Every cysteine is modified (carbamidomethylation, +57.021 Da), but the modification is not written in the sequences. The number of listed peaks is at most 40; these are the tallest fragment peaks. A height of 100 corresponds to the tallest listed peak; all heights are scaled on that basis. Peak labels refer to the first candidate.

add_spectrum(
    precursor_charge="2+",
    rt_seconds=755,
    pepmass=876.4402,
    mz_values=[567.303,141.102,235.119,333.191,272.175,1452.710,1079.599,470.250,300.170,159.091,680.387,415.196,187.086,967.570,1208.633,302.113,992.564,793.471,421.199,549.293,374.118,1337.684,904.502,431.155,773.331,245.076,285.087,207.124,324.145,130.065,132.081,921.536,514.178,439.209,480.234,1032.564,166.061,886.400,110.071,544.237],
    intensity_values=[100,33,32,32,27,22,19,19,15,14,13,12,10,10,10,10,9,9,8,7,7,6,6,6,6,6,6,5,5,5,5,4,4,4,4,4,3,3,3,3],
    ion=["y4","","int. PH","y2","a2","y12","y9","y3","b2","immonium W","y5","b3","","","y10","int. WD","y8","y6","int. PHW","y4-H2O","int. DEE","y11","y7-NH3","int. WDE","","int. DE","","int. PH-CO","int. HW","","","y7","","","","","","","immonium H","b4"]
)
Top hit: LWDEESAQLLPHWK
Match confidence: 99%
Chemical formula: C82H118N20O23 | Calculated mass: 1750.8679 Da | Share of listed intensity explained: 81% | Cleavages seen: 11 of 13

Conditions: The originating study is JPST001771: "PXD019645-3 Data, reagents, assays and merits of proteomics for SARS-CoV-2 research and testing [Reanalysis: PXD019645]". Experimental condition: material: cells. Proteins were subjected to digestion with trypsin. Instrument: Orbitrap Fusion Lumos.